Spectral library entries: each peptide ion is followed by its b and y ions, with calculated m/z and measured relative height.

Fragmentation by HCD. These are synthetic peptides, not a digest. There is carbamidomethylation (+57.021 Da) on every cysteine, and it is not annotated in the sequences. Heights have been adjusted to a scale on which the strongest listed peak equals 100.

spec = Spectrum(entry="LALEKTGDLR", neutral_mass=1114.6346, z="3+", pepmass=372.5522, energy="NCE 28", x=np.array([288.203, 501.783, 561.299, 466.264, 185.128, 689.394, 345.201, 460.251, 818.437, 409.722, 175.119]), i=np.array([100, 67, 55, 49, 38, 35, 28, 21, 18, 15, 12]), ann=["y2", "y9^2+", "y5", "y8^2+", "b2", "y6", "y6^2+", "y4", "y7", "y7^2+", "y1"])

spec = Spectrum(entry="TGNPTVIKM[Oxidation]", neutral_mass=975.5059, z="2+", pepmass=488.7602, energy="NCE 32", x=np.array([704.401, 294.148, 352.704, 159.076, 407.232, 166.053, 273.119, 607.348, 506.301, 818.444, 570.288, 811.467, 875.466, 409.726, 370.172]), i=np.array([100, 89, 68, 60, 56, 54, 36, 36, 24, 4, 4, 4, 3, 3, 3]), ann=["y6", "y2", "y6^2+", "b2", "y3", "y1", "b3", "y5", "y4", "y7", "b6", "b8", "y8", "y7^2+", "b4"])

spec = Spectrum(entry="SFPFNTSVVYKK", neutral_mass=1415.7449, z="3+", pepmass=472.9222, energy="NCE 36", x=np.array([438.271, 537.340, 275.208, 147.113, 938.531, 1085.599, 636.408, 235.108, 723.440, 824.488, 591.830, 543.303, 269.173]), i=np.array([100, 81, 76, 74, 69, 42, 41, 39, 35, 33, 20, 6, 4]), ann=["y3", "y4", "y2", "y1", "y8", "y9", "y5", "b2", "y6", "y7", "y10^2+", "y9^2+", "y4^2+"])

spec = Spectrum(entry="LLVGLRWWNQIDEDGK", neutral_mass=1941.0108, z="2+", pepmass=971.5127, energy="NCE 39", x=np.array([204.134, 147.113, 227.175, 319.161, 1494.822, 563.231, 1138.652, 1266.711, 448.204, 652.450, 1738.891]), i=np.array([100, 59, 50, 41, 31, 30, 27, 20, 19, 17, 14]), ann=["y2", "y1", "b2", "y3", "b12", "y5", "b9", "b10", "y4", "b6", "b14"])

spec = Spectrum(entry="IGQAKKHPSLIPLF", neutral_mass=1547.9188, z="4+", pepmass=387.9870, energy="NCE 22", x=np.array([587.359, 166.086, 530.817, 391.908, 635.885, 424.259, 354.214, 299.171, 474.275, 279.170, 370.208, 171.113, 763.457, 382.232, 376.223]), i=np.array([100, 33, 19, 13, 4, 3, 1, 1, 1, 1, 1, 1, 1, 1, 1]), ann=["b11^2+", "y1", "b10^2+", "b11^3+", "b12^2+", "b12^3+", "b10^3+", "b3", "b9^2+", "y2", "b4", "b2", "b7", "b7^2+", "y3"])

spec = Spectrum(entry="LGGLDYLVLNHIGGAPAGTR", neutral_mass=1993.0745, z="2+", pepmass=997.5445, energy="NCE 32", x=np.array([1163.628, 686.358, 1262.696, 1050.544, 936.501, 799.442, 501.278, 619.309, 1375.781, 831.454, 831.461, 769.926, 732.393, 1195.647, 456.245, 228.134, 1308.731, 629.337, 1538.844, 175.119, 1653.871, 1493.811, 631.852, 941.003, 171.113, 827.439, 944.545, 341.218, 404.225]), i=np.array([100, 91, 70, 69, 59, 50, 43, 29, 28, 24, 24, 20, 20, 18, 16, 16, 15, 15, 14, 11, 10, 5, 5, 4, 4, 4, 3, 3, 3]), ann=["y12", "y8", "y13", "y11", "y10", "y9", "y5", "b6", "y14", "b17^2+", "b8", "y15^2+", "b7", "b11", "b5", "b3", "b12", "y7", "y15", "y1", "y16", "b15", "y13^2+", "y19^2+", "b2", "y16^2+", "b9", "b4", "y4"])

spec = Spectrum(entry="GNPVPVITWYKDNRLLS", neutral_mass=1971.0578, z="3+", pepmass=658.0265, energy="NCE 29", x=np.array([802.943, 901.004, 269.124, 172.072, 602.362, 704.883, 368.193, 852.478, 1008.547, 1295.674, 648.341, 845.484, 754.417, 717.389, 1194.627, 1408.758, 597.817, 1604.880, 488.319, 219.134, 628.345, 504.777, 1507.827, 423.246, 106.050]), i=np.array([100, 13, 12, 11, 7, 7, 6, 5, 3, 3, 3, 3, 3, 3, 2, 1, 1, 1, 1, 1, 1, 1, 1, 1, 1]), ann=["y13^2+", "y15^2+", "b3", "b2", "y5", "y11^2+", "b4", "y14^2+", "y8", "y10", "y10^2+", "y7", "y12^2+", "y6", "y9", "y11", "y9^2+", "y13", "y4", "y2", "b11^2+", "y8^2+", "y12", "y7^2+", "y1"])

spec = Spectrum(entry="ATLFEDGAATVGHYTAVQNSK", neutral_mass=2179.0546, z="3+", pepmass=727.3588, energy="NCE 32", x=np.array([1104.543, 874.416, 947.950, 809.895, 752.381, 173.092, 910.463, 348.188, 688.352, 476.246, 747.400, 234.145, 1203.612, 1047.522, 1304.659, 575.315, 652.833, 646.352, 147.113, 286.176, 1004.492, 524.265, 723.870, 602.309, 552.775, 1375.696, 433.245]), i=np.array([100, 100, 89, 89, 64, 63, 51, 45, 43, 40, 40, 36, 34, 31, 28, 26, 25, 25, 23, 19, 19, 17, 16, 14, 14, 13, 5]), ann=["y10", "y17^2+", "y18^2+", "y16^2+", "y15^2+", "b2", "y8", "y3", "y13^2+", "y4", "y7", "y2", "y11", "y9", "y12", "y5", "y12^2+", "y6", "y1", "b3", "y19^2+", "y9^2+", "y14^2+", "y11^2+", "y10^2+", "y13", "b4"])

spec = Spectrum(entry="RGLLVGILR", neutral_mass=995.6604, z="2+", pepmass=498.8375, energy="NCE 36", x=np.array([175.119, 596.388, 840.567, 709.472, 822.556, 458.309, 557.377, 670.461, 783.545, 440.298, 539.366, 270.187, 288.203, 298.698, 214.130, 401.287, 327.214]), i=np.array([100, 67, 59, 56, 27, 20, 20, 18, 18, 14, 11, 6, 5, 3, 2, 1, 1]), ann=["y1", "b6", "y8", "b7", "b8", "y4", "y5", "y6", "y7", "b4", "b5", "b5^2+", "y2", "b6^2+", "b2", "y3", "b3"])

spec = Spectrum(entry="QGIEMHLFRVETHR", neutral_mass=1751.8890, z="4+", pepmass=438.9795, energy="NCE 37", x=np.array([529.299, 175.119, 472.757, 597.828, 398.888, 399.222, 663.348, 413.226, 542.268, 641.337, 727.870, 312.178, 186.087]), i=np.array([100, 77, 69, 51, 39, 28, 23, 22, 15, 15, 14, 5, 5]), ann=["y8^2+", "y1", "y7^2+", "y9^2+", "y9^3+", "y6^2+", "y10^2+", "y3", "y4", "y5", "y11^2+", "y2", "b2"])

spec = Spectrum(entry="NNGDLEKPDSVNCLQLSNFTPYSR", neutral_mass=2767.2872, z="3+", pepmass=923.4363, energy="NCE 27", x=np.array([971.458, 522.267, 1084.542, 623.315, 884.426, 1212.601, 770.383, 229.093, 401.142, 1169.543, 722.312, 643.268, 1283.586, 514.226, 175.119, 899.425, 262.151, 842.883, 1325.685, 983.443, 642.297, 1556.701, 999.963, 1443.617, 286.115, 778.854, 425.214, 486.233, 1270.608, 1070.475, 1073.497, 1063.520, 1599.758, 868.416, 1172.547, 999.473, 585.275, 1485.715, 942.941, 1684.760, 1242.097, 1184.584, 800.383, 1124.021, 312.161]), i=np.array([100, 96, 60, 46, 45, 41, 29, 19, 17, 16, 14, 12, 10, 9, 9, 8, 8, 8, 7, 6, 5, 5, 4, 4, 4, 4, 3, 3, 3, 3, 3, 3, 3, 3, 3, 2, 2, 2, 2, 2, 2, 1, 1, 1, 1]), ann=["y8", "y4", "y9", "y5", "y7", "y10", "y6", "b2", "b4", "b11", "b13^2+", "b6", "b12", "b5", "y1", "b16^2+", "y2", "b15^2+", "y11", "b9", "b12^2+", "b14", "b18^2+", "b13", "b3", "b14^2+", "y3", "y8^2+", "y22^2+", "b10", "b19^2+", "y18^2+", "y13", "b8", "b21^2+", "y17^2+", "b11^2+", "y12", "b17^2+", "b15", "y21^2+", "y20^2+", "y13^2+", "b20^2+", "y5^2+"])

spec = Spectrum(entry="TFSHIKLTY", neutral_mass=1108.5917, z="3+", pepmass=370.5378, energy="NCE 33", x=np.array([182.081, 387.729, 283.129, 524.308, 431.245, 637.392, 473.214, 504.779, 774.451, 586.298, 249.123, 714.393, 357.700, 827.477, 396.213, 414.242]), i=np.array([100, 40, 39, 28, 25, 20, 10, 10, 8, 7, 6, 5, 5, 5, 5, 4]), ann=["y1", "y6^2+", "y2", "y4", "y7^2+", "y5", "b4", "y8^2+", "y6", "b5", "b2", "b6", "b6^2+", "b7", "y3", "b7^2+"])